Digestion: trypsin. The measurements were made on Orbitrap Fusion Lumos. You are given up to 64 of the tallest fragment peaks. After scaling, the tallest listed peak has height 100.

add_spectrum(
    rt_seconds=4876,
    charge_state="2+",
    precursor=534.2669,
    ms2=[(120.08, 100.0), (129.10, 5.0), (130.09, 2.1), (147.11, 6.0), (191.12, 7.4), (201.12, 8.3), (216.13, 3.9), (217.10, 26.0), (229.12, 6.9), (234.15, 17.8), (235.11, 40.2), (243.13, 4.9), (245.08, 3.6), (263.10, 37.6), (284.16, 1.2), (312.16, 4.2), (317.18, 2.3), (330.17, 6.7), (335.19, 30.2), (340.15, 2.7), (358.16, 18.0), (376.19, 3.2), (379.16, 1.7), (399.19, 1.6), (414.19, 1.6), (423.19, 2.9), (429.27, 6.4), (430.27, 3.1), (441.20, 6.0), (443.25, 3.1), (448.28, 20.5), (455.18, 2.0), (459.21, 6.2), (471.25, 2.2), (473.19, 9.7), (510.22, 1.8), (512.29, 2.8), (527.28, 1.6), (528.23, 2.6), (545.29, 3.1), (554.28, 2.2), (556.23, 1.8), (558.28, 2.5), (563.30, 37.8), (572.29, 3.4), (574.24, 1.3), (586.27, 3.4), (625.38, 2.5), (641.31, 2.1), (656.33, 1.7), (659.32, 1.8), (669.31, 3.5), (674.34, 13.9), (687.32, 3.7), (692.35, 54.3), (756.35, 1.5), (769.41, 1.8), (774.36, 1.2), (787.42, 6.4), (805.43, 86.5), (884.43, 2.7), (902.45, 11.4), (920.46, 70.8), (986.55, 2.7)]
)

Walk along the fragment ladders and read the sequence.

For the precursor at m/z 534.2669 in charge state 2+, the neutral mass is 1066.519 Da.

y ions, from the C-terminus, starting at water plus a proton (19.018):
y1 147.11: +128.09 = K
y2 234.15: +87.04 = S
y3 335.19: +101.04 = T
y4 448.28: +113.09 = L/I
y5 563.30: +115.02 = D
y6 692.35: +129.05 = E
y7 805.43: +113.08 = L/I
y8 920.46: +115.03 = D
Step from the last y ion to MH+: 147.07 = F

b ions read from the N-terminal end; the starting point is a proton (1.007):
b2 263.10: +262.09 = tentatively D + F, or M + M, order unknown
b3 376.19: +113.09 = L/I

FDLEDLTSK, calculated mass 1066.518 Da, is the peptide that was matched. The mass differences alone cannot distinguish L from I.

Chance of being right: 99%
Matched peaks:
Imm-F	120.08
y1-H2O	129.10
y1-NH3	130.09
y1	147.11
int. DL-CO	201.12
y2-H2O	216.13
int. DL	229.12
y2	234.15
a2	235.11
int. LE	243.13
int. ED	245.08
b2	263.10
y3-H2O	317.18
y3	335.19
int. DLE-H2O	340.15
int. DLE	358.16
b3	376.19
y4-H2O	430.27
y4	448.28
int. LEDL	471.25
int. DLED	473.19
y5-H2O	545.29
y5	563.30
y6-H2O	674.34
y6	692.35
y7-H2O	787.42
y7	805.43
y8-H2O	902.45
y8	920.46